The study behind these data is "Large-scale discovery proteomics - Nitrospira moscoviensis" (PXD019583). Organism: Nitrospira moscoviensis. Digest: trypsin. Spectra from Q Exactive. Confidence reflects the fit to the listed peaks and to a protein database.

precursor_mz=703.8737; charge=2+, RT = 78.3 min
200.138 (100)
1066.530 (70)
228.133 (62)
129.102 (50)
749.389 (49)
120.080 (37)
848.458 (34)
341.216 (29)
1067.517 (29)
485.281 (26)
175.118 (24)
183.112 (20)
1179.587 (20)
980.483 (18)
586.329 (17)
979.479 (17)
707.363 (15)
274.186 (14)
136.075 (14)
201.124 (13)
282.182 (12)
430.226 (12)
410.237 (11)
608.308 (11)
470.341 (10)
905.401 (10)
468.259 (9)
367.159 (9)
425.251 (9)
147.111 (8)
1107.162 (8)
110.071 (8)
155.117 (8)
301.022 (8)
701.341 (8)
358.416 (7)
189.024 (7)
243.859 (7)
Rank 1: NLLSMVYTPGVGR
Est. probability: 99%
Also possible: none in contention
Modified residues: none
Molecular formula: C62H103N17O18S
Calculated mass: 1405.7388 Da
Precursor error: -4.2 ppm
Explained intensity: 58%
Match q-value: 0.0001
From protein: Malate dehydrogenase (Oxaloacetate-decarboxylating) (maeA, A0A0K2GC35)
Taxon: Nitrospira moscoviensis
Measured neutral mass: 1405.733 Da
Order not shown by the fragments: N1-L2, S4-M5, P9-G12
Ions assigned:
136.075 → Imm-Y
175.118 → y1
183.112 → int(LS-H2O)
200.138 → a2
201.124 → int(LS)
228.133 → b2
341.216 → b3
410.237 → b4-H2O
468.259 → y5-NH3
485.281 → y5
586.329 → y6
749.389 → y7
848.458 → y8
1066.530 → y10